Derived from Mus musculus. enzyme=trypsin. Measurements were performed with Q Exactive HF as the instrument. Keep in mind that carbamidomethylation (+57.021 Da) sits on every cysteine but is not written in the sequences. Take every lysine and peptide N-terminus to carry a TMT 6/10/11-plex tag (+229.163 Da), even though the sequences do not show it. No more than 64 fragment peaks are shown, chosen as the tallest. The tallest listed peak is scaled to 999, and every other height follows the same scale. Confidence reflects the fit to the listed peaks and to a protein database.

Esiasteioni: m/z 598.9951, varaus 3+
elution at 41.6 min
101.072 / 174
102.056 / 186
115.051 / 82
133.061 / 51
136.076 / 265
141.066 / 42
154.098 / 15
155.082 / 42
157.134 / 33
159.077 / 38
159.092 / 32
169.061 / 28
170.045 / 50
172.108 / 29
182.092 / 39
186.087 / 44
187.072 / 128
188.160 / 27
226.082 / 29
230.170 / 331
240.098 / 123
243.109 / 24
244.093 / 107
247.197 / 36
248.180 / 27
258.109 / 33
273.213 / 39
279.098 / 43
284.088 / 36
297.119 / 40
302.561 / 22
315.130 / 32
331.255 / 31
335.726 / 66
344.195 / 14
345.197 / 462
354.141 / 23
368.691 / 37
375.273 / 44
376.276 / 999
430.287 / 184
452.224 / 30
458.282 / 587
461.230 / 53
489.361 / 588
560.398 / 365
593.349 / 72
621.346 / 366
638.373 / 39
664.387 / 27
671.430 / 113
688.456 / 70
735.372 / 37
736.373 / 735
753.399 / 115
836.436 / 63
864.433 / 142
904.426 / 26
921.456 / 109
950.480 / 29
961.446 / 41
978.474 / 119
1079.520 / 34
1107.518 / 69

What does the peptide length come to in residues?
The peptide has 12 residues.

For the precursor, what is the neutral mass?
1793.963 Da, where the mass equals 3 times (m/z − 1.00728).

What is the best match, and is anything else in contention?
DIYDQGGEQAIK
Estimated confidence: 0.99

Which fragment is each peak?
376.28 is y1, 489.36 is y2, 560.40 is y3, 688.46 is y4, 345.20 is b1, 458.28 is b2, 621.35 is b3, 736.37 is b4, 864.43 is b5, 921.46 is b6, 978.47 is b7, 1107.52 is b8, 671.43 is y4-NH3, 904.43 is b6-NH3, 961.45 is b7-NH3, 430.29 is a2, 593.35 is a3, 836.44 is a5, 950.48 is a7, 1079.52 is a8, 115.05 is GG internal, 159.08 is GE-CO internal, 169.06 is GE-H2O internal, 186.09 is QG internal, 187.07 is GE internal, 240.10 is EQ-H2O internal, 243.11 is QGG internal, 244.09 is DQ internal, 258.11 is EQ internal, 279.10 is YD internal, 297.12 is GEQ-H2O internal, 315.13 is GEQ internal, 101.07 is imm. Q, 102.06 is imm. E, 136.08 is imm. Y, 230.17 is intact tag